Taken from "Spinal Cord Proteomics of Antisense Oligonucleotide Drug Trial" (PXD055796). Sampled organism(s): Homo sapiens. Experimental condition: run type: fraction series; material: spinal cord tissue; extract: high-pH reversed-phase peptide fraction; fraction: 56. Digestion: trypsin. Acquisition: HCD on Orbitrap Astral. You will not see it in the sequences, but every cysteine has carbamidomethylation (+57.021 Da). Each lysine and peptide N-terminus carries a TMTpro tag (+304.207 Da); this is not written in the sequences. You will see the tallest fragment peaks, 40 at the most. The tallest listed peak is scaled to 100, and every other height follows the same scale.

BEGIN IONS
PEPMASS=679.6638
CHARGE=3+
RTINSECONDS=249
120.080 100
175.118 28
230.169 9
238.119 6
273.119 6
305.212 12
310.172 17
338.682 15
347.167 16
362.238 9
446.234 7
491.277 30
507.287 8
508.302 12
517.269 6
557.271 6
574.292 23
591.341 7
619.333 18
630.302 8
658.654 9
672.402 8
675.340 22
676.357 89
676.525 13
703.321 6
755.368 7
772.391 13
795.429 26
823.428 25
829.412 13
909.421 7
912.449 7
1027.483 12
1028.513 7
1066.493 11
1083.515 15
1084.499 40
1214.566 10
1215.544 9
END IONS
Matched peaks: {"175.12": "y1 +R", "347.17": "y3 +GD", "446.23": "y4 +V", "517.27": "y5 +A", "574.29": "y6 +G", "675.34": "y7 +T", "772.39": "y8 +P", "829.41": "y9 +G", "912.45": "y10 +T[-18.0106]", "1083.52": "y12 +GN", "1214.57": "y13 +M", "362.24": "b1 +G", "491.28": "b2 +E", "619.33": "b3 +Q", "676.36": "b4 +G", "823.43": "b5 +F", "273.12": "y2-17", "557.27": "y6-17", "755.37": "y8-17", "1066.49": "y12-17", "591.34": "a3", "795.43": "a5", "238.12": "int(T[-18.0106]GP)", "120.08": "imm. F", "305.21": "whole tag"}
Top candidate: GEQGFMGNT[-18.0106]GPTGAVGDR
Confidence: highly likely
PTMs: dehydration on T9
Elemental formula: C79[13C]7H134N24[15N]2O29S
Calculated mass: 2035.9706 Da
Mass error: -0.5 ppm
Matched intensity: 74%
Species: Homo sapiens
Precursor neutral mass: 2035.970 Da
Residues the ladder does not order: G7-N8, G16-D17